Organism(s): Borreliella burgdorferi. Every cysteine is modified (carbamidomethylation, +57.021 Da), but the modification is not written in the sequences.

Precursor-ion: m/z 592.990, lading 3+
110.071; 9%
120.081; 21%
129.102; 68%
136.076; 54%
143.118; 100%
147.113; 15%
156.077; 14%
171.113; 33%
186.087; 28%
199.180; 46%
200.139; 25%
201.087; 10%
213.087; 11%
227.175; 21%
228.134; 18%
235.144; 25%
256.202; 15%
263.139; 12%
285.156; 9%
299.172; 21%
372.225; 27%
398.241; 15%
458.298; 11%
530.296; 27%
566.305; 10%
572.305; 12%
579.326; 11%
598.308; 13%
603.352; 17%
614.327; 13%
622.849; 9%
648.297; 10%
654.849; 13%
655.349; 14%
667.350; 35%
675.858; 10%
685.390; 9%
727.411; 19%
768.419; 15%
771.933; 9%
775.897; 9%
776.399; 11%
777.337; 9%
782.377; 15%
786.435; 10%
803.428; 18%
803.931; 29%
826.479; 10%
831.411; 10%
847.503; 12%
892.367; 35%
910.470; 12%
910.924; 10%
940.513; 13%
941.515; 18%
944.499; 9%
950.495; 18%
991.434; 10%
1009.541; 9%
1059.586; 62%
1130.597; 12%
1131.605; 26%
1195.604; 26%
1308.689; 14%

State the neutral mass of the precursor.
A neutral mass of 1775.948 Da follows from (m/z − 1.00728) × 3.

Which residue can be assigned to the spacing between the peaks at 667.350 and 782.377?
Measured gap 115.027 versus residue mass 115.027: a match to aspartate (D).

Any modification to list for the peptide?
Yes, the following: oxidation on M14.

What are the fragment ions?
147.113	y1 +K
667.350	y5
782.377	y6 +D
910.470	y7 +K
1009.541	y8 +V
1195.604	y10 +GE
598.308	y10 2+
1308.689	y11 +I
654.849	y11 2+
803.931	y14 2+ +ANI
171.113	b2 +AV
768.419	b8
129.102	y1-H2O
603.352	y5-CH4SO
1131.605	y10-CH4SO
566.305	y10-CH4SO 2+
622.849	y11-CH4SO 2+
771.933	y14-CH4SO 2+
143.118	a2
285.156	internal VAN
299.172	internal ANI
398.241	internal VANI
136.076	immonium Y
655.349	y11 2+ M+1

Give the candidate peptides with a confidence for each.
1. AVANIIGEVKDPIM[Oxidation]YK, 0.99

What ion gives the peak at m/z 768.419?
You are looking at b8 at m/z 768.419, which corresponds to the first 8 residues (AVANIIGE), charge 1+.

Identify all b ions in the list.
b2 and b8.

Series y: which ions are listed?
y1, y5, y6, y7, y8, y10, y11 and y14.